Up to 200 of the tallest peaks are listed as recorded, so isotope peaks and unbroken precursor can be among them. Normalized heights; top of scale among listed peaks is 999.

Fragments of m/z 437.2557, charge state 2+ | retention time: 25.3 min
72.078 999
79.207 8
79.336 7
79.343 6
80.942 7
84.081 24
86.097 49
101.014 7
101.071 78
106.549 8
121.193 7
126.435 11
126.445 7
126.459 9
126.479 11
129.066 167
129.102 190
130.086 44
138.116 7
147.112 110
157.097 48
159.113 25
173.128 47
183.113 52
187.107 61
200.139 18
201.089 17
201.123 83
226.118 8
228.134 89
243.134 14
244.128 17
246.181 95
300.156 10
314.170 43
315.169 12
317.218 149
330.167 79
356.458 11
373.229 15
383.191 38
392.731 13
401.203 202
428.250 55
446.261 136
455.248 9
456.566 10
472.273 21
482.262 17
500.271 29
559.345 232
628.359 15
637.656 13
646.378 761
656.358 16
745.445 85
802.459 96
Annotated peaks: y1 at 147.112; y2 at 246.181; y3 at 317.218; y4 at 446.261; y5 at 559.345; y6 at 646.378; y7 at 745.445; y7++ at 373.229; y8 at 802.459; b2 at 129.066; b3 at 228.134; b4 at 315.169; b5 at 428.250; y1-H2O at 129.102; y1-NH3 at 130.086; y8-H2O++ at 392.731; a2 at 101.071; a3 at 200.139; internal-GV at 157.097; internal-VS-CO at 159.113; internal-SL-CO at 173.128; internal-SL-H2O at 183.113; internal-VS at 187.107; internal-EA at 201.089; internal-SL at 201.123; internal-GVS-H2O at 226.118; internal-LE at 243.134; internal-GVS at 244.128; internal-EAV at 300.156; internal-LEA at 314.170; internal-SLE at 330.167; internal-SLEA at 401.203; K-NH3 immonium at 84.081; L/I immonium at 86.097
First choice: AGVSLEAVK
Reliability: 0.99
Mods: none
Chemical formula: C38H68N10O13
Calculated mass: 872.4967 Da
Explained intensity: 71%
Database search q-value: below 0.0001
Protein: Uncharacterized protein (SMACR_08187, A0A8S8ZLK3)
Observed mass: 872.497 Da

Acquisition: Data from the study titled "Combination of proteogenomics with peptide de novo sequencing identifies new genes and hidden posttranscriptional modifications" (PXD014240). Sample from Sordaria macrospora. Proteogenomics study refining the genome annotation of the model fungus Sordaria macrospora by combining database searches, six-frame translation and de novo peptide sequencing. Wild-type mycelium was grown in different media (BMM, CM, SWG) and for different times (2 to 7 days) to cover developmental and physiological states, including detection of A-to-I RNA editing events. Sample details: strain: R19027 (wild type); genotype: wild type; genome: PRJNA391581; material: mycelium; time: 7 days; medium: BMM liquid medium; method: trypsin digestion, pH 8. For digestion, trypsin was used.